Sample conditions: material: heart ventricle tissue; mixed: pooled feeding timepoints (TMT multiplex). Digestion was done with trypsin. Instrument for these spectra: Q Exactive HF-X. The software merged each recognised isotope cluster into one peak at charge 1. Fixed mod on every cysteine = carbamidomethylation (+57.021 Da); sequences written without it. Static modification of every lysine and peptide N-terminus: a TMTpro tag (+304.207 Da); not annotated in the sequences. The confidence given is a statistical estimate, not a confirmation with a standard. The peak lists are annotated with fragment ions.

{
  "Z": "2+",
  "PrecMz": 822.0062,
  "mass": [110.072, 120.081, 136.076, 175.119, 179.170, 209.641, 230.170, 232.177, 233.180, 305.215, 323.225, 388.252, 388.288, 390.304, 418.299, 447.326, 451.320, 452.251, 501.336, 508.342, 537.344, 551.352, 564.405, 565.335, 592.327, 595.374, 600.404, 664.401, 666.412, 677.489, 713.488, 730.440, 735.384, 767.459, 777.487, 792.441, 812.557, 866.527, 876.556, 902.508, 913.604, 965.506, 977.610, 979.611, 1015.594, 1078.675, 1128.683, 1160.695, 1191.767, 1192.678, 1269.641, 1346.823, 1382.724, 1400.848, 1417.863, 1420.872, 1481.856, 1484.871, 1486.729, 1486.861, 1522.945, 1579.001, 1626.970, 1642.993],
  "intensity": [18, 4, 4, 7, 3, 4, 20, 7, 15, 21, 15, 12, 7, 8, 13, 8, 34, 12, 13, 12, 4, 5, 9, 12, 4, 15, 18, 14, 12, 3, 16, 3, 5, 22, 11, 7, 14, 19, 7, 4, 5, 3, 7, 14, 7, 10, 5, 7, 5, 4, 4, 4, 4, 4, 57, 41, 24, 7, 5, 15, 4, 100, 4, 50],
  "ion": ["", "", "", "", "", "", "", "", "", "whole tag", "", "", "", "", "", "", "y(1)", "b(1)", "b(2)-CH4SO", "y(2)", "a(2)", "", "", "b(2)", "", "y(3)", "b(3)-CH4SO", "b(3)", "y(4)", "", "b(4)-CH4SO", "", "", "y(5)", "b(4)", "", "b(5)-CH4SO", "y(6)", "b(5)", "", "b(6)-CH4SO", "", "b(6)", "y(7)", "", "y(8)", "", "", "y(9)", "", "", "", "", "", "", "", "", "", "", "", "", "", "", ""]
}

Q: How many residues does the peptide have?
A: It has 10 residues.

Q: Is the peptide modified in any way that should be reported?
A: Modified: yes (oxidation on M1).

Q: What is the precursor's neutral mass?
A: 1641.998 Da [(m/z − 1.00728) × 2].

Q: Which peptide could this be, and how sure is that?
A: M(+15.99)IVIVTASGK
Posterior probability: 99%

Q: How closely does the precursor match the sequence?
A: That is an error of -0.4 ppm, since the calculated m/z is 822.0065.

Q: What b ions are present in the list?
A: b1, b2, b3, b4, b5 and b6.

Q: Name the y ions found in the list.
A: y1, y2, y3, y4, y5, y6, y7, y8 and y9.